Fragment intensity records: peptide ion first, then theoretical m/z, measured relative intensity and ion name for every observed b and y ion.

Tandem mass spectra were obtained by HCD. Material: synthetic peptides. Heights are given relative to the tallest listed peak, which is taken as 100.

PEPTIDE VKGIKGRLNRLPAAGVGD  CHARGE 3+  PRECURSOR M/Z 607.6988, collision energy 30
> 797.463 (100.0) = y16++
> 816.015 (19.0) = b16++
> 766.481 (17.0) = b15++
> 191.066 (14.0) = y2
> 712.410 (10.0) = y14++
> 861.510 (9.0) = y17++
> 228.171 (7.0) = b2
> 134.045 (6.0) = y1
> 844.526 (6.0) = b17++
> 648.363 (4.0) = y13++
> 768.952 (4.0) = y15++
> 702.452 (3.0) = b13++
> 737.970 (3.0) = b14++
> 561.865 (1.0) = b10++
> 586.283 (1.0) = y7

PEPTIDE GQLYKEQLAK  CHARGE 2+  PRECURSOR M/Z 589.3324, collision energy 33
> 186.087 (100.0) = b2
> 147.113 (51.7) = y1
> 879.493 (51.7) = y7
> 992.578 (34.5) = y8
> 716.430 (33.3) = y6
> 299.171 (28.7) = b3
> 218.150 (26.4) = y2
> 588.335 (23.0) = y5
> 496.792 (18.4) = y8++
> 847.431 (11.5) = b7
> 459.293 (10.3) = y4
> 440.250 (9.2) = y7++
> 960.515 (6.9) = b8
> 331.234 (5.7) = y3
> 719.372 (5.7) = b6
> 1031.552 (5.7) = b9
> 424.219 (3.4) = b7++
> 560.822 (3.4) = y9++
> 358.719 (2.3) = y6++
> 462.235 (2.3) = b4
> 590.330 (2.3) = b5

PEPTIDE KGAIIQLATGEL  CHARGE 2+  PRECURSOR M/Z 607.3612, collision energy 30
> 795.509 (100.0) = b8
> 724.472 (63.0) = b7
> 953.578 (60.0) = b10
> 1082.620 (60.0) = b11
> 132.102 (59.0) = y1
> 896.556 (56.0) = b9
> 611.388 (39.0) = b6
> 483.329 (34.0) = b5
> 370.245 (28.0) = b4
> 419.214 (27.0) = y4
> 362.739 (19.0) = b7++
> 448.782 (16.0) = b9++
> 398.258 (15.0) = b8++
> 261.145 (14.0) = y2
> 318.166 (14.0) = y3
> 490.251 (12.0) = y5
> 306.197 (9.0) = b6++
> 541.814 (7.0) = b11++
> 603.335 (7.0) = y6
> 477.293 (6.0) = b10++
> 731.393 (6.0) = y7
> 257.161 (3.0) = b3
> 844.477 (3.0) = y8

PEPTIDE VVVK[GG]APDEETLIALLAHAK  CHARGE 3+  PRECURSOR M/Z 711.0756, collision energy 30
> 723.451 (100.0) = y7
> 199.144 (74.0) = b2
> 836.535 (70.0) = y8
> 796.438 (56.0) = y15++
> 652.414 (51.0) = y6
> 796.948 (51.0) = b14++
> 760.920 (45.0) = y14++
> 917.507 (34.0) = y16++
> 967.041 (31.0) = y17++
> 539.330 (30.0) = y5
> 426.246 (26.0) = y4
> 611.388 (18.0) = b5
> 355.209 (17.0) = y3
> 1520.832 (17.0) = y14
> 540.350 (16.0) = b4
> 949.619 (14.0) = y9
> 1182.600 (14.0) = b10
> 298.213 (13.0) = b3
> 147.113 (12.0) = y1
> 1295.684 (12.0) = b11
> 218.150 (11.0) = y2
> 418.771 (11.0) = y8++
> 1050.667 (10.0) = y10
> 591.804 (7.0) = b10++
> 1592.889 (6.0) = b14
> 648.346 (5.0) = b11++

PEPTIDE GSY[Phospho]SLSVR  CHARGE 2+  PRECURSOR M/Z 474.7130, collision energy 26
> 561.336 (100.0) = y5
> 804.365 (99.0) = y6
> 361.219 (84.0) = y3
> 446.202 (72.0) = y7++
> 474.303 (47.0) = y4
> 145.061 (29.0) = b2
> 175.119 (23.0) = y1
> 388.090 (19.0) = b3
> 274.187 (16.0) = y2
> 475.122 (15.0) = b4
> 402.686 (3.0) = y6++
> 588.207 (3.0) = b5

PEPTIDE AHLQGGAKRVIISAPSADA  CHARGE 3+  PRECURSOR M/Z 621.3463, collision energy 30
> 701.917 (100.0) = b14++
> 205.082 (61.0) = y2
> 209.103 (46.0) = b2
> 793.960 (33.0) = b16++
> 460.204 (29.0) = y5
> 829.478 (27.0) = b17++
> 322.187 (25.0) = b3
> 666.399 (17.0) = b13++
> 886.992 (17.0) = b18++
> 622.883 (15.0) = b12++
> 450.246 (9.0) = b4
> 566.341 (9.0) = b11++
> 276.119 (7.0) = y3
> 750.444 (4.0) = b15++
> 509.799 (3.0) = b10++
> 827.468 (3.0) = y17++
> 363.151 (2.0) = y4
> 507.267 (2.0) = b5
> 531.241 (2.0) = y6
> 635.326 (2.0) = b7
> 460.265 (1.0) = b9++
> 564.289 (1.0) = b6
> 1244.759 (1.0) = b12
> 1402.828 (1.0) = b14

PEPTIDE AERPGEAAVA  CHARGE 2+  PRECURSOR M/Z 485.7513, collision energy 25
> 782.379 (100.0) = b8
> 391.693 (58.0) = b8++
> 441.227 (30.0) = b9++
> 189.123 (18.0) = y2
> 711.342 (12.0) = b7
> 356.175 (8.0) = b7++
> 881.448 (7.0) = b9
> 640.305 (4.0) = b6
> 357.188 (3.0) = b3
> 614.314 (2.0) = y7
> 201.087 (1.0) = b2